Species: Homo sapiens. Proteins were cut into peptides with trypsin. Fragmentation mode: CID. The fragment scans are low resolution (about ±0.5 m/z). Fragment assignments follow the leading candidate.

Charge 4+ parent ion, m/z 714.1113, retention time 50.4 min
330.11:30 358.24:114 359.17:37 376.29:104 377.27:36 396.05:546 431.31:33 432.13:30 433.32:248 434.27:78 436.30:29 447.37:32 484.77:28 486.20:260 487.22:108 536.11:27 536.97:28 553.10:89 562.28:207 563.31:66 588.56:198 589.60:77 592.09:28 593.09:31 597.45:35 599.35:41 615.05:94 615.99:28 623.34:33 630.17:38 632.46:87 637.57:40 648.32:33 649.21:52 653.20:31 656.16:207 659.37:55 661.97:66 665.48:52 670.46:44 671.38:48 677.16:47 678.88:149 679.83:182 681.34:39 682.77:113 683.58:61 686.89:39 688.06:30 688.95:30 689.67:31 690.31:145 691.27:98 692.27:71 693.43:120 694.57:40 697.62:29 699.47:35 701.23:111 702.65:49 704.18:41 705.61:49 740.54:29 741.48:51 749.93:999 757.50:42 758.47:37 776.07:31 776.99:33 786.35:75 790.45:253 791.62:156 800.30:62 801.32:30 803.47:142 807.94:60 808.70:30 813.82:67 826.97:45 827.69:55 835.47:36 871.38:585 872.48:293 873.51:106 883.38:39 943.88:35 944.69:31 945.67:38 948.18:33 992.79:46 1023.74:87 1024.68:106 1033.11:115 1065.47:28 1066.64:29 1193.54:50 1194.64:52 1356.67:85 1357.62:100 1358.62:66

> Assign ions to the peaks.
376.29 → y(1)
433.32 → y(2)
562.28 → y(3)
693.43 → y(4)
790.45 → y(5)
396.05 → y(5)++
701.23 → y(11)++
800.30 → b(5)
871.38 → b(6)
1065.47 → b(8)
615.05 → b(9)++
1356.67 → b(10)
678.88 → b(10)++
358.24 → y(1)-H2O
1023.74 → b(17)-H2O++
359.17 → y(1)-H2O isotope
377.27 → y(1) isotope
434.27 → y(2) isotope
563.31 → y(3) isotope
694.57 → y(4) isotope
791.62 → y(5) isotope
801.32 → b(5) isotope
872.48 → b(6) isotope

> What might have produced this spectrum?
(+229.16)-DEDPNAPPYQPPPPFTAPMEGK(+229.16)
Certainty: 99%

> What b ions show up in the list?
b5, b6, b8, b9 and b10.

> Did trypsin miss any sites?
Missed sites: 0.

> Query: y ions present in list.
y1, y2, y3, y4, y5 and y11.

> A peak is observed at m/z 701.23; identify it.
The identity of the m/z 701.23 peak is y(11)++: the last 11 residues (PPPFTAPMEGK), charge 2+.